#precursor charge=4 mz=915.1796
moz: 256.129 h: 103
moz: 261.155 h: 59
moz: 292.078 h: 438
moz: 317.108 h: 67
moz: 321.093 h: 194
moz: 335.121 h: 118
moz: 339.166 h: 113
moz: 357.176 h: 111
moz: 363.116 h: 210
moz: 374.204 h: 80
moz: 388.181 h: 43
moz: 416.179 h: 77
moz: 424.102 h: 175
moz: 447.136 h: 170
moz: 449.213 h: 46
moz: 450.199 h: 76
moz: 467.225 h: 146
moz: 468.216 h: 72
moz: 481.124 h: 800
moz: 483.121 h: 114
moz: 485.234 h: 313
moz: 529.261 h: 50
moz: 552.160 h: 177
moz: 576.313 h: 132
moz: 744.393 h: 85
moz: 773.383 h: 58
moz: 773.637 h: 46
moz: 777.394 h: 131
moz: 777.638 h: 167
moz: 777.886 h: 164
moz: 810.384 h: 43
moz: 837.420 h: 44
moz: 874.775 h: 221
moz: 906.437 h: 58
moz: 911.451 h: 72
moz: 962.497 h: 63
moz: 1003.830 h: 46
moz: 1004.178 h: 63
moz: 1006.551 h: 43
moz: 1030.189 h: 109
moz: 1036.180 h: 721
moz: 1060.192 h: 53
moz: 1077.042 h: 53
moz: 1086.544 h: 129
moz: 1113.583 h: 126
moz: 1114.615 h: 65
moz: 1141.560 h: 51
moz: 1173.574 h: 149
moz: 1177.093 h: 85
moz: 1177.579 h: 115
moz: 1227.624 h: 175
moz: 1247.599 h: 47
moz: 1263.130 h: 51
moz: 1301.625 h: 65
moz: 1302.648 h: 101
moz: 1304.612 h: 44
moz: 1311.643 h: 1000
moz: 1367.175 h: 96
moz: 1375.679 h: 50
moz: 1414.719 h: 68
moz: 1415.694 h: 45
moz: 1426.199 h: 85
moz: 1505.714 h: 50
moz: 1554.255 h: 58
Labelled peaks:
  256.129 internal-APS
  261.155 y2
  292.078 internal-MCG
  321.093 b2
  357.176 internal-PSAT
  363.116 internal-MCGA
  388.181 internal-SATQ
  424.102 b3
  481.124 b4
  485.234 internal-PSATQ
  552.160 b5
  744.393 y12^2+
  837.420 y14^2+
  874.775 y23^3+
  962.497 y16^2+
  1003.830 y27^3+
  1036.180 y28^3+
  1077.042 y18^2+
  1086.544 y9-H2O
  1141.560 y19^2+
  1177.093 y20^2+
  1227.624 y21^2+
  1263.130 y22^2+
  1302.648 y23-H2O^2+
  1311.643 y23^2+
  1367.175 y24-NH3^2+
  1375.679 y24^2+
  1426.199 y25^2+
Likeliest peptide: [+42.0106]-M[+15.9949]MCGAPSATQPATAETQHIADQVRSQLEEKENK
Conf.: tentative, 60%
Other contenders: [+42.0106]-MM[+15.9949]CGAPSATQPATAETQHIADQVRSQLEEKENK [tentative, 40%]
Taxon: Homo sapiens; Observed mass: 3656.689 Da

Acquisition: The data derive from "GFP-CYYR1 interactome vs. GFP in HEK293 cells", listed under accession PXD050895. Sample from Homo sapiens. Experimental condition: strain: HEK293; material: cell lysate; extract: GFP-Trap affinity pull-down. The digesting enzyme was trypsin. MS instrument: Q Exactive HF-X | fragmentation: HCD.